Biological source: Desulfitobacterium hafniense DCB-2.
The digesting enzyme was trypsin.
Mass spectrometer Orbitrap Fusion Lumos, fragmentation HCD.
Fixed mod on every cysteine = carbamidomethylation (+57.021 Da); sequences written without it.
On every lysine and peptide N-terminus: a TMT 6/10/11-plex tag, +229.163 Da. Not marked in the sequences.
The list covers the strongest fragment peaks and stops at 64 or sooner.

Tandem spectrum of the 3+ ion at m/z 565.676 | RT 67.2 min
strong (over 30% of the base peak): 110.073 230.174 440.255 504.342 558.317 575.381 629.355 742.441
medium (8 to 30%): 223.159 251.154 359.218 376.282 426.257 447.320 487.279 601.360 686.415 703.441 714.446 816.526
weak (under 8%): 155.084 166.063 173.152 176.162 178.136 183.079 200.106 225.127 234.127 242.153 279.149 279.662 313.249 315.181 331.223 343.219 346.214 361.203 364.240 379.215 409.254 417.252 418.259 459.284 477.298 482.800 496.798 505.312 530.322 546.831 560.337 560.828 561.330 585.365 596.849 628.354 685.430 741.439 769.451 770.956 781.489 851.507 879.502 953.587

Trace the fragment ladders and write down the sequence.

Converting the precursor at m/z 565.676 (3+) to neutral mass gives 1694.006 Da.

y series, C-terminal residue first, counted from water plus a proton (19.018):
y1 376.282: +357.264 = K(+229.16)
y2 447.320: +71.038 = A
y3 504.342: +57.022 = G
y4 575.381: +71.039 = A
y5 703.441: +128.060 = Q
y6 816.526: +113.085 = L/I
y7 953.587: +137.061 = H
MH+ minus the last y ion: 741.43 = a gap that this step does not resolve

Reading from the N-terminal end, the b series starts at a proton (1.007):
b1 359.218: +358.211 = E with the terminal +229.16
b2 487.279: +128.061 = Q
b3 558.317: +71.038 = A
b4 629.355: +71.038 = A
b5 742.441: +113.086 = L/I
b6 879.502: +137.061 = H

The matching sequence is EQAALHLQAGAK, which has a calculated mass of 1693.988 Da. The steps do not tell L from I, so the letters chosen there are not shown by the ladders.

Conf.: 99%
Ions assigned:
ion	m/z
y1	376.282
y2	447.320
y3	504.342
y4	575.381
y5	703.441
y6	816.526
y7	953.587
y7 2+	477.298
b1	359.218
b2	487.279
b3	558.317
b4	629.355
b5	742.441
b6	879.502
b6 2+	440.255
b7 2+	496.798
b8 2+	560.828
y5-NH3	686.415
a1	331.223
a2	459.284
a3	530.322
a4	601.360
a5	714.446
a6	851.507
int QA	200.106
int LH-CO	223.159
int LQ	242.153
int LH	251.154
int LHL	364.240
int HLQ	379.215
imm(H)	110.073
cleaved tag	230.174
b8 2+ iso1	561.330